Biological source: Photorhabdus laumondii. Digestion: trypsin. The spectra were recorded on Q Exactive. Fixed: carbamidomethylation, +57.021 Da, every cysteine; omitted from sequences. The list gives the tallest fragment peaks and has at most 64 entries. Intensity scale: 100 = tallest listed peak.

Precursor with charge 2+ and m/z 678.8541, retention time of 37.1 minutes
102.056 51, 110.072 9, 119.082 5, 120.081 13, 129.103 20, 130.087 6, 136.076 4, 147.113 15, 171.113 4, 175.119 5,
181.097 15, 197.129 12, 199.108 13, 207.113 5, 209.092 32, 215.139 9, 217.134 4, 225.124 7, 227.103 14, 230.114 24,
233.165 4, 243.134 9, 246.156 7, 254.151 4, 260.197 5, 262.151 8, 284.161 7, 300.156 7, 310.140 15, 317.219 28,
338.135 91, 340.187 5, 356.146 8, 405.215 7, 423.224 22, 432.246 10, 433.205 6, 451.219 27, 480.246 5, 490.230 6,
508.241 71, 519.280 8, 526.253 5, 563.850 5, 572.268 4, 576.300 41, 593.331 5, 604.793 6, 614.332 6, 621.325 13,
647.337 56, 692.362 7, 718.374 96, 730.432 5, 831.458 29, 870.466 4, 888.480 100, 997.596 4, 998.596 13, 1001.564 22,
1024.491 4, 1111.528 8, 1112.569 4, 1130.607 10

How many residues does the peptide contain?
Number of residues: 14.

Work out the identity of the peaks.
147.11 → y1
260.20 → y2
317.22 → y3
432.25 → y4
519.28 → y5
576.30 → y6
647.34 → y7
718.37 → y8
831.46 → y9
888.48 → y10
1001.56 → y11
1130.61 → y12
614.33 → y13(2+)
227.10 → b2
356.15 → b3
526.25 → b5
129.10 → y1-18
130.09 → y1-17
870.47 → y10-18
209.09 → b2-18
338.14 → b3-18
451.22 → b4-18
508.24 → b5-18
621.33 → b6-18
692.36 → b7-18
102.06 → a1
199.11 → a2
171.11 → int(LG)
215.14 → int(EL-28)
225.12 → int(EL-18)
243.13 → int(EL)
300.16 → int(ELG)
340.19 → int(PEL)

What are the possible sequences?
EPELGLAAGSDGLK [99%]